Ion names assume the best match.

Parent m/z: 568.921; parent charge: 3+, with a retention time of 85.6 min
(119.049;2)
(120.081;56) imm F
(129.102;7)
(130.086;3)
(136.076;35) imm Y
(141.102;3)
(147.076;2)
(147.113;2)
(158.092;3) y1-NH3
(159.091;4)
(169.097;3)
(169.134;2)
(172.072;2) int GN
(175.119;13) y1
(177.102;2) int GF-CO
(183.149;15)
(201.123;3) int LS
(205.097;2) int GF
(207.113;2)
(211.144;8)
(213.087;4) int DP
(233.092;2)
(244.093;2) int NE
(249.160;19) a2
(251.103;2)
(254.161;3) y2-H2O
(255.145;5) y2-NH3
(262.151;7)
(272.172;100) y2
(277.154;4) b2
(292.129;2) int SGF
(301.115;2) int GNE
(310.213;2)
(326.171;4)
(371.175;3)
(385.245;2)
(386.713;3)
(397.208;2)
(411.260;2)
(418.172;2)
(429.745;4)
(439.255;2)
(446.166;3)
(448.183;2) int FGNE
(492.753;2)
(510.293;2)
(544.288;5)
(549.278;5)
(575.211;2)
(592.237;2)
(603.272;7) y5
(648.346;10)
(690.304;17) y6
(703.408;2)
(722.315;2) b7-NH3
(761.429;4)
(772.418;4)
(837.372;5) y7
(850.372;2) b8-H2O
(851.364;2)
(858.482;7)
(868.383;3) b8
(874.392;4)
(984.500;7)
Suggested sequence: YLSGFGNEFSSEDPR - 90%
Mods: none
Formula: C75H105N19O27
Backbone bonds with an ion: 6 of 14
Taxon: Dicentrarchus labrax
Precursor neutral mass: 1703.741 Da
Residues whose order the peaks leave open: Y1-L2, S3-E8, S11-D13
Probably co-isolated: APLDIPIPDPAKEEAK (3+, m/z 568.65): y1 147.11, b2 169.10, b4 397.21, b5 510.29, y7 772.42, y9 984.50

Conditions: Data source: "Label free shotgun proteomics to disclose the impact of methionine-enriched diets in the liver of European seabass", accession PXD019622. The sample analysed here came from Dicentrarchus labrax. Sample details: material: liver; time: 85 days of feeding. The protease here was trypsin. Analysis was carried out on Q Exactive.